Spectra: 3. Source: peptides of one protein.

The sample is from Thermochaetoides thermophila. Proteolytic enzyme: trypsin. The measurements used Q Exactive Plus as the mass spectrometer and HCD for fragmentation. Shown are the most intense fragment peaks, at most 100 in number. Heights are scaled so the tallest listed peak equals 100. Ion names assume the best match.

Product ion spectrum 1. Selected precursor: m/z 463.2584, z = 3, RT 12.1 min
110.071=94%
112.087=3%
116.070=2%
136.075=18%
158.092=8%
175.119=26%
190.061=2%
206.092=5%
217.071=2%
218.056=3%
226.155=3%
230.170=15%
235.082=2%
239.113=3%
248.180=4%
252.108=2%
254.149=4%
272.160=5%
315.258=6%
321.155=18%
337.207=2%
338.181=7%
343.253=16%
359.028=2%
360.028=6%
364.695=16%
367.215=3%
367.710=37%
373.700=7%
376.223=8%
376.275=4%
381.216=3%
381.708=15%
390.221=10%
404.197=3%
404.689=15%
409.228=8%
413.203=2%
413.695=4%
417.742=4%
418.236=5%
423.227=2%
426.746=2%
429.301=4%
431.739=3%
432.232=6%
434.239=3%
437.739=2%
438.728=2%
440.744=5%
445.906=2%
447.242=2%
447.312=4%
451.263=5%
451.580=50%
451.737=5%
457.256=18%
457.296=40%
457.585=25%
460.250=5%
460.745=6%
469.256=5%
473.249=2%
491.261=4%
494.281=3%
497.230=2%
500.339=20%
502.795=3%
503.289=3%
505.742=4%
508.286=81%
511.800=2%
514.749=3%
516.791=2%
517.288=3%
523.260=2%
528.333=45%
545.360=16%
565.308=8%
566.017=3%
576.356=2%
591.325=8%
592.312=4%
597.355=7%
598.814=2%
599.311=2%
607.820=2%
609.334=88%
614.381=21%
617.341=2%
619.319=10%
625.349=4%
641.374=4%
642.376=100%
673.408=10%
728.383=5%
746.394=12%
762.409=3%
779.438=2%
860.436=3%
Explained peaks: y1 = 175.12, y2 = 338.18, y3 = 451.26, y4 = 508.29, y5 = 609.33, y6 = 746.39, y6++ = 373.70, y7 = 860.44, y9++ = 523.26, b1 = 343.25, b2 = 457.30, b3 = 528.33, b4 = 642.38, b5 = 779.44, b5++ = 390.22, b6++ = 440.74, b7++ = 469.26, y1-NH3 = 158.09, y2-NH3 = 321.16, y3-NH3 = 434.24, y4-NH3 = 491.26, y5-H2O = 591.33, y5-NH3 = 592.31, y6-H2O = 728.38, y6-H2O++ = 364.70, y9-NH3++ = 514.75, b4-NH3 = 625.35, b5-NH3 = 762.41, b5-H2O++ = 381.22, b5-NH3++ = 381.71, b6-H2O++ = 431.74, b6-NH3++ = 432.23, b7-H2O++ = 460.25, b7-NH3++ = 460.75, b8-H2O++ = 516.79, b8-NH3++ = 517.29, b9-NH3++ = 598.81, a1 = 315.26, a2 = 429.30, a3 = 500.34, a4 = 614.38, prec-H2O+++ = 457.26, prec-NH3+++ = 457.59, internal HT = 239.11, internal NH = 252.11, internal TGL-H2O = 254.15, internal TGL = 272.16, Imm-H = 110.07, Imm-R-NH3 = 112.09, Imm-Y = 136.08, whole tag = 230.17, b9-NH3++ isotope = 599.31
Putative peptide: (tmt)-LNANHTGLYR
How sure: 99%

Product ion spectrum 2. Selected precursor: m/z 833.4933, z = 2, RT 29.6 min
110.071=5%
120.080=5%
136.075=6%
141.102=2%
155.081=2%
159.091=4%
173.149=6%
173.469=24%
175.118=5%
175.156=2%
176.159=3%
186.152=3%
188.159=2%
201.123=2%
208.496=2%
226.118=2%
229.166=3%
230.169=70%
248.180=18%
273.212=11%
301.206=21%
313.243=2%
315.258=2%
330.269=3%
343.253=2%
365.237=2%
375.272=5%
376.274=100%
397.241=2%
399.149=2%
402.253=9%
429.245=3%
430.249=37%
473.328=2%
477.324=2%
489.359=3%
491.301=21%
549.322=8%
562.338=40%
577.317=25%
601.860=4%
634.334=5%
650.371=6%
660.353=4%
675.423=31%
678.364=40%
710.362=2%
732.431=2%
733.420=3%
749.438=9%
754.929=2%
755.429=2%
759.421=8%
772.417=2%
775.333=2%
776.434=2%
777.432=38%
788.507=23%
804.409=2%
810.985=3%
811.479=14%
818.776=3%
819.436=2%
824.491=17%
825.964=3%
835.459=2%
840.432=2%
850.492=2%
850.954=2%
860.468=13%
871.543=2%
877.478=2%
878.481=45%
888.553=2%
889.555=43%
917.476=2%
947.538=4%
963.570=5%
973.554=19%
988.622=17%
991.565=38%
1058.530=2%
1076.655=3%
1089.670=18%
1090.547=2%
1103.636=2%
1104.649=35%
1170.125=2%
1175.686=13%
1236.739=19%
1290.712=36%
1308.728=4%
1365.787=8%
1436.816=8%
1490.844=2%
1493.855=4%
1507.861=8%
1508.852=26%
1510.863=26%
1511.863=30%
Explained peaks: y1 = 376.27, y2 = 491.30, y3 = 562.34, y4 = 675.42, y5 = 788.51, y6 = 889.56, y7 = 988.62, y8 = 1089.67, y9 = 1236.74, y10 = 1365.79, b1 = 301.21, b2 = 430.25, b3 = 577.32, b4 = 678.36, b5 = 777.43, b6 = 878.48, b7 = 991.57, b8 = 1104.65, b9 = 1175.69, b10 = 1290.71, y6-H2O = 871.54, b4-H2O = 660.35, b5-H2O = 759.42, b6-H2O = 860.47, b7-H2O = 973.55, a1 = 273.21, a2 = 402.25, a3 = 549.32, a4 = 650.37, a5 = 749.44, a6 = 850.49, a7 = 963.57, a8 = 1076.66, prec-H2O++ = 824.49, internal TV = 201.12, Imm-F = 120.08, whole tag = 230.17
Putative peptide: (tmt)-AEFTVTLIADK(tmt)
How sure: 99%

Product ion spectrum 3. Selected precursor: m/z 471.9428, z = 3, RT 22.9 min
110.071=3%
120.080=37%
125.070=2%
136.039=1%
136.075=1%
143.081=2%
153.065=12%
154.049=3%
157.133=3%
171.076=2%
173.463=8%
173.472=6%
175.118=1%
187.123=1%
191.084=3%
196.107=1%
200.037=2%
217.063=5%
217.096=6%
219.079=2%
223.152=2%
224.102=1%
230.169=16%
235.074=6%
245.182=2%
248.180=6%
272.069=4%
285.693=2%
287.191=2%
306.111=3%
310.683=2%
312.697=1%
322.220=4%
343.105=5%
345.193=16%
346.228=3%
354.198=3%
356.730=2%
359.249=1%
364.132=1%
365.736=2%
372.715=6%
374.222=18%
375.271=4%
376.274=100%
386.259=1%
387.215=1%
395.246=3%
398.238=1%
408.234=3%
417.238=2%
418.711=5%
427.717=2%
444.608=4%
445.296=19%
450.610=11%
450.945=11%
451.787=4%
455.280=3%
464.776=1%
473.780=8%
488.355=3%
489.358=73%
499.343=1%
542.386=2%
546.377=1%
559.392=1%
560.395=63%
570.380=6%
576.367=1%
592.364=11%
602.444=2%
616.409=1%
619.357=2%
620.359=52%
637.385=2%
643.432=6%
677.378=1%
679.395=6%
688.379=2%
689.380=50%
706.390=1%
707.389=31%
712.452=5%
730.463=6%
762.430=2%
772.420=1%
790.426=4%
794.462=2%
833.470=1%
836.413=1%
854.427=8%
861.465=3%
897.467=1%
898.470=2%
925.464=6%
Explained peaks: y1 = 376.27, y2 = 489.36, y2++ = 245.18, y3 = 560.40, y5 = 794.46, b1 = 287.19, b2 = 374.22, b4 = 620.36, b5 = 707.39, b6 = 854.43, b7 = 925.46, y1-NH3 = 359.25, y3-H2O = 542.39, y4-CH4SO = 643.43, y5-CH4SO = 730.46, b3-H2O = 455.28, b5-H2O = 689.38, b6-CH4SO = 790.43, b6-H2O = 836.41, b7-CH4SO = 861.47, a2 = 346.23, a3 = 445.30, a4 = 592.36, a5 = 679.40, a7 = 897.47, prec-CH4SO+++ = 450.61, internal M(ox)A-CO = 191.08, internal SM(ox)-H2O = 217.06, internal M(ox)A = 219.08, internal SM(ox) = 235.07, internal SM(ox)A = 306.11, Imm-F = 120.08, whole tag = 230.17, prec-CH4SO+++ isotope = 450.95, a7 isotope = 898.47
Putative peptide: (tmt)-GSVFSM(ox)ALK(tmt)
How sure: 99%

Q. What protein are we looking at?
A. Aminopeptidase (CTHT_0067310, G0SGR7, Chaetomium thermophilum).

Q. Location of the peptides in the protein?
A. AEFTVTLIADK (167-177), LNANHTGLYR (547-556), GSVFSMALK (714-722).

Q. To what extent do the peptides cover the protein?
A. 30 of 885 residues (3%).